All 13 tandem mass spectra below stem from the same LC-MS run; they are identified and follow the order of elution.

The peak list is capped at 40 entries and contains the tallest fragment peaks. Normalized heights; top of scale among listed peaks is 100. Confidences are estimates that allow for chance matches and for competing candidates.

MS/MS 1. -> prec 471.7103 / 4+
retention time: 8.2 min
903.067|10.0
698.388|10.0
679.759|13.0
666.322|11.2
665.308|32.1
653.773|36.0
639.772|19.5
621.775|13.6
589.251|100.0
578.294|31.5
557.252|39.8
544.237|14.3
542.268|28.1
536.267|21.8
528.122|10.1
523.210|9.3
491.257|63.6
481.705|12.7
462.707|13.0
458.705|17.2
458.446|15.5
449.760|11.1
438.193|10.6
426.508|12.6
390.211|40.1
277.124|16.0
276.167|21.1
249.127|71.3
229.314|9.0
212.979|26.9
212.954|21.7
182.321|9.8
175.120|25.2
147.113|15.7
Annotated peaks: 175.12 y1+; 276.17 y2+; 390.21 y3+; 491.26 y4+; 578.29 y5+; 544.24 b4+; 481.71 b7++; 589.25 b9++; 653.77 b10++
First choice: REEEM(ox)RDTNESTNTR [confident]

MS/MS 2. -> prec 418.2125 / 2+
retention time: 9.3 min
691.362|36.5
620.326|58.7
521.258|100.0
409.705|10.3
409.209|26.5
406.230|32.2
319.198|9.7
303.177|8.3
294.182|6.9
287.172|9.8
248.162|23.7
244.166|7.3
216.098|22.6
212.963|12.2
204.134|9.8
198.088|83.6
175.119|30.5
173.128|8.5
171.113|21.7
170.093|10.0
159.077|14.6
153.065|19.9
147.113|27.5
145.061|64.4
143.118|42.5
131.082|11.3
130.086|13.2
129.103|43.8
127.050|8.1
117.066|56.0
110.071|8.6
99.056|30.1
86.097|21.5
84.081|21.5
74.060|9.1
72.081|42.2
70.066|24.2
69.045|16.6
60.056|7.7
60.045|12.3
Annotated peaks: 147.11 y1+; 248.16 y2+; 319.20 y3+; 406.23 y4+; 521.26 y5+; 620.33 y6+; 691.36 y7+; 145.06 b2+; 216.10 b3+; 129.10 y1-H2O+; 130.09 y1-NH3+; 127.05 b2-H2O+; 198.09 b3-H2O+; 117.07 a2+; 409.21 parent-H2O++; 131.08 int(SA-CO); 143.12 int(AV-CO); 159.08 int(SA); 171.11 int(AV); 60.05 immonium S; 72.08 immonium V; 74.06 immonium T; 84.08 immonium K-NH3
First choice: GSAVDSATK [confident]

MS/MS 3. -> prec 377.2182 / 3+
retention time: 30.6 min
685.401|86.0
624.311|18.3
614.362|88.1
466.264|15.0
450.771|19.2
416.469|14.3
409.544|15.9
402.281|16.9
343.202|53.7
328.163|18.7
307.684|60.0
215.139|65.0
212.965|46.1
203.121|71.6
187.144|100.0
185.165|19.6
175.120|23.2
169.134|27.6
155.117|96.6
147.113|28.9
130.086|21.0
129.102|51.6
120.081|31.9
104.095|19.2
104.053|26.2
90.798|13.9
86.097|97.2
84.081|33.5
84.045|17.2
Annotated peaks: 175.12 y1+; 402.28 y3+; 614.36 y5+; 307.68 y5++; 685.40 y6+; 343.20 y6++; 203.12 a2+; 187.14 int(TI-CO); 215.14 int(TI); 84.08 immonium K-NH3; 86.10 immonium L/I; 104.05 immonium M
First choice: VMTIAPDKVR [fairly confident]

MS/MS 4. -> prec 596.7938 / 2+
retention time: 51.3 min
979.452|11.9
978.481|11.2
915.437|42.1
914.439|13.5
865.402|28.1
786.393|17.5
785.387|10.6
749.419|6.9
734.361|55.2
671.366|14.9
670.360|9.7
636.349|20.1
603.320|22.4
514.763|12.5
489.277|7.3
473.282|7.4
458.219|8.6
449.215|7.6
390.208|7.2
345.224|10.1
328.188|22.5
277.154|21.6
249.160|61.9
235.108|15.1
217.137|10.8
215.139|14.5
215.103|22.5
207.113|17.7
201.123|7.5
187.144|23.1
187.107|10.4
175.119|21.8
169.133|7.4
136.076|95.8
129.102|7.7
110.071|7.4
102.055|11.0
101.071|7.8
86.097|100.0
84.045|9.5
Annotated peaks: 175.12 y1+; 390.21 y3+; 489.28 y4+; 603.32 y5+; 734.36 y6+; 865.40 y7+; 978.48 y8+; 215.10 b2+; 328.19 b3+; 187.11 a2+; 86.10 immonium L/I
First choice: VDLMMNVNTR [confident]

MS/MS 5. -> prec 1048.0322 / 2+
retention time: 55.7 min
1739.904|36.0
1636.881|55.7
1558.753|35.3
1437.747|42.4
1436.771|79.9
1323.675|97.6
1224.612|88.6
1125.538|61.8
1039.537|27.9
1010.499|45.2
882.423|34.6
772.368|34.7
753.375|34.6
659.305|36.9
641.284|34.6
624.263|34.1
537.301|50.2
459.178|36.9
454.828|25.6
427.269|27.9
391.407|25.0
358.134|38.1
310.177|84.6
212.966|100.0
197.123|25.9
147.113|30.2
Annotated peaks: 147.11 y1+; 310.18 y2+; 537.30 y4+; 753.38 y6+; 882.42 y7+; 1010.50 y8+; 1125.54 y9+; 1224.61 y10+; 1323.68 y11+; 1436.77 y12+; 1636.88 y14+; 358.13 b4+; 459.18 b5+; 659.31 b7+; 772.37 b8+; 1558.75 b15+; 641.28 b7-H2O+; 1039.54 parent-NH3++
First choice: GGDQTSLLVVDKETDNIYK [confident]

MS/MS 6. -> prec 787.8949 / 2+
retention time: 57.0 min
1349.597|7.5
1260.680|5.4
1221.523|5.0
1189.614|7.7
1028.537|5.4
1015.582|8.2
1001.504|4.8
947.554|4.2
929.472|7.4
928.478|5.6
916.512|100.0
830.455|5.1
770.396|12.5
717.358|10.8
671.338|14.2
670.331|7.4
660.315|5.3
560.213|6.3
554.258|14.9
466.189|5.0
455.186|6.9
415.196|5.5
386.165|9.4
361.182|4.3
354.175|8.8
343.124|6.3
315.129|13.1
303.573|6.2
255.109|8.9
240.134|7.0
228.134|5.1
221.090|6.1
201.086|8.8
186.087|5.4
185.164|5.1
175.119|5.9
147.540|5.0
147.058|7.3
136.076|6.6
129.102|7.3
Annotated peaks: 916.51 y8+; 1015.58 y9+; 1189.61 y10+; 1260.68 y11+; 201.09 b2+; 315.13 b3+; 386.17 b4+; 560.21 b5+; 129.10 y1-H2O+; 186.09 int(NA); 671.34 int(PPFTVE)
First choice: AENAC(pam)VPPFTVEVK [fairly confident]

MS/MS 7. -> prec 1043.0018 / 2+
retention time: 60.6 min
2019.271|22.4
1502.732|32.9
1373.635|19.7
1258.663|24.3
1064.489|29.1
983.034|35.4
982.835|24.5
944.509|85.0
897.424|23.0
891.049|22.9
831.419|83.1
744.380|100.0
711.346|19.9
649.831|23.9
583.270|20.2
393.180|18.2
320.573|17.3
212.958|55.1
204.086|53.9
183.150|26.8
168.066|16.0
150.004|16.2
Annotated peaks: 744.38 y7+; 831.42 y8+; 944.51 y9+; 1258.66 y12+; 1502.73 y14+; 583.27 b6+
First choice: GGEEPIEDSNILSPVQDGTK [fairly confident]

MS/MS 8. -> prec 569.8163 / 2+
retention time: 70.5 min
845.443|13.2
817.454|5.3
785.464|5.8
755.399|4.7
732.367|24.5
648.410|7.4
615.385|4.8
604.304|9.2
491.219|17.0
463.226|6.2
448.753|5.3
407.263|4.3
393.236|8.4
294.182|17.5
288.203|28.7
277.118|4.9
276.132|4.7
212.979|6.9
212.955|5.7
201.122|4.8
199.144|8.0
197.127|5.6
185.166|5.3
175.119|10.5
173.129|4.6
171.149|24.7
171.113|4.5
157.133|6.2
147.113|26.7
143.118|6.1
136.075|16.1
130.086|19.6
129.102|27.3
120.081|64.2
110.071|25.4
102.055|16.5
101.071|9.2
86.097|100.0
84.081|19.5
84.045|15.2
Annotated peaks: 147.11 y1+; 294.18 y2+; 407.26 y3+; 648.41 y5+; 785.46 y6+; 393.24 y6++; 491.22 b4+; 604.30 b5+; 732.37 b6+; 845.44 b7+; 129.10 y1-H2O+; 130.09 y1-NH3+; 448.75 y7-H2O++; 84.05 a1+; 197.13 a2+; 463.23 a4+; 817.45 a7+; 84.08 immonium K-NH3; 86.10 immonium L/I; 101.07 immonium Q; 102.06 immonium E; 110.07 immonium H; 120.08 immonium F
First choice: (pyro)-QLEHLQLFK [confident]

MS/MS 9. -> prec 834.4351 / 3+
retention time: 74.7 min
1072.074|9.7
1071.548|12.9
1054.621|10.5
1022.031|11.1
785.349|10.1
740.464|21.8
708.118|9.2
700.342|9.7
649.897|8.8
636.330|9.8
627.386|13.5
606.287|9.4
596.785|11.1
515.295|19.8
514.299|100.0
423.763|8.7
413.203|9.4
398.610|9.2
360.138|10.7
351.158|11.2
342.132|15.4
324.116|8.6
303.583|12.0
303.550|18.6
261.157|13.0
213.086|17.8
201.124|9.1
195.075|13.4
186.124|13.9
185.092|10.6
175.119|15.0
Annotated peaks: 261.16 y3+; 514.30 y6+; 627.39 y7+; 740.46 y8+; 1054.62 y11+; 1022.03 y20++; 360.14 b3+; 1071.55 b20++; 186.12 y2-H2O+; 213.09 b2-H2O+; 342.13 b3-H2O+; 201.12 int(SI)
First choice: ETEVSSSQLHSYVNSILIPGVGGK [fairly confident]

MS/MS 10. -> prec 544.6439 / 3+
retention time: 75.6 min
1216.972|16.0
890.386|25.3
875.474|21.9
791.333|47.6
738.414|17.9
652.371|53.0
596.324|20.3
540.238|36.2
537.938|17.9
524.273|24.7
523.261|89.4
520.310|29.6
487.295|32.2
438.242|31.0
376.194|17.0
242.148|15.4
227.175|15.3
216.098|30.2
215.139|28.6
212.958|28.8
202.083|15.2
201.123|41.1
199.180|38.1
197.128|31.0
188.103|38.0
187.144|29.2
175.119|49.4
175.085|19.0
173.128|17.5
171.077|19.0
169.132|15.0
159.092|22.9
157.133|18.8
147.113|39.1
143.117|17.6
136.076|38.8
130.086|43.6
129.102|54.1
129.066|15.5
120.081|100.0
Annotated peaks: 147.11 y1+; 520.31 y4+; 738.41 y6+; 875.47 y7+; 438.24 y7++; 652.37 y11++; 216.10 b2+; 129.10 y1-H2O+; 130.09 y1-NH3+; 596.32 b11-H2O++; 188.10 a2+; 120.08 immonium F; 136.08 immonium Y
First choice: NTILTTLHAFPYIK [fairly confident]

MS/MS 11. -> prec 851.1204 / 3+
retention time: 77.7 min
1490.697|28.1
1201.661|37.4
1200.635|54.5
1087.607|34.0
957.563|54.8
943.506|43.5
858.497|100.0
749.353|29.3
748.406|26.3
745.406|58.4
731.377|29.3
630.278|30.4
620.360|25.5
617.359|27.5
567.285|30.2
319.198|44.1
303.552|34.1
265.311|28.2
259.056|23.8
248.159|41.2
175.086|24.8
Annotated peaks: 248.16 y2+; 319.20 y3+; 617.36 y6+; 745.41 y7+; 858.50 y8+; 957.56 y9+; 1200.64 y11+; 620.36 b5+; 748.41 b6+; 731.38 b6-NH3+; 567.29 b10-H2O++
First choice: QHLQIQSTQSSLNEVIQNLAATK [fairly confident]

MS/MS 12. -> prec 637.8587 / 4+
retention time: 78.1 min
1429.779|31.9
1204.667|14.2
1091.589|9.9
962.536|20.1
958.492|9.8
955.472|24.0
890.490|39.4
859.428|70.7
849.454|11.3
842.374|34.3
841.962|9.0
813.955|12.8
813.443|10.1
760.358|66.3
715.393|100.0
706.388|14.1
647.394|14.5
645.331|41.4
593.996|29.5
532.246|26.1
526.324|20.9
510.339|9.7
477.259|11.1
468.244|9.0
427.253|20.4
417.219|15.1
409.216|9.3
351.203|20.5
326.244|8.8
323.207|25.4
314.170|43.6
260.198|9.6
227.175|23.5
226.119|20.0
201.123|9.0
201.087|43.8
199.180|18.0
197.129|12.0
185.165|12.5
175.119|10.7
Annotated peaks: 260.20 y2+; 510.34 y4+; 647.39 y5+; 849.45 y7+; 962.54 y8+; 1091.59 y9+; 1204.67 y10+; 1429.78 y12+; 715.39 y12++; 477.26 y12+++; 813.44 y14++; 841.96 y15++; 890.49 y16++; 594.00 y16+++; 201.09 b2+; 314.17 b3+; 427.25 b4+; 526.32 b5+; 706.39 y12-H2O++; 197.13 int(PV); 199.18 int(LL-CO); 201.12 int(LS); 226.12 int(PQ); 227.18 int(LL); 326.24 int(LLV); 351.20 int(PGPV); 468.24 int(PQLE)
First choice: AELLVVGSPGPVPQLELSDHHLLK [confident]
Further peaks fit a co-eluting peptide: LQQELDDLVVDLDNQR/3 at m/z 638.33, with 175.12 y1+; 417.22 y3+; 532.25 y4+; 645.33 y5+; 760.36 y6+; 859.43 y7+; 955.47 b8+; 958.49 y8+

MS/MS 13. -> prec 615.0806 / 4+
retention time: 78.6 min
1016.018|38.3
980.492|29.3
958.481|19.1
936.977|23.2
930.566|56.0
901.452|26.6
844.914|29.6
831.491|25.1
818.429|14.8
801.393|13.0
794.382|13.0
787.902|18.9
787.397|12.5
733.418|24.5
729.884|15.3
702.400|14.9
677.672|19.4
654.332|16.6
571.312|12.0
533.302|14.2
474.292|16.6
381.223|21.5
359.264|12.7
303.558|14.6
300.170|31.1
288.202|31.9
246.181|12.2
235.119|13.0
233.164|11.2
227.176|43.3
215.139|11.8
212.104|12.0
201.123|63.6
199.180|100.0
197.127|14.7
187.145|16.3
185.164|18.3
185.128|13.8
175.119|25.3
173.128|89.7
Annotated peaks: 246.18 y2+; 359.26 y3+; 474.29 y4+; 702.40 y6+; 729.88 y13++; 787.40 y14++; 844.91 y15++; 901.45 y16++; 936.98 y17++; 980.49 y18++; 1016.02 y19++; 677.67 y19+++; 227.18 b2+; 571.31 y5-H2O+; 199.18 a2+; 173.13 int(LS-CO); 185.13 int(LA); 201.12 int(LS); 787.90 y14++ 13C
First choice: LLSLASALDDNKDGKVDIDDLVK [confident]

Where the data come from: Organism(s): Bos taurus. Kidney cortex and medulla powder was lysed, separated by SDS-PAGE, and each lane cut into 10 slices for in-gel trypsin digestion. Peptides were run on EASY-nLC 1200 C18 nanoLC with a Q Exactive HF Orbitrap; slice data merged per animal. The sample: strain: German Holstein; material: kidney cortex and medulla; medium: total mixed ration, 15% crude protein. Cleaved with trypsin. For these measurements the instrument was Q Exactive HF.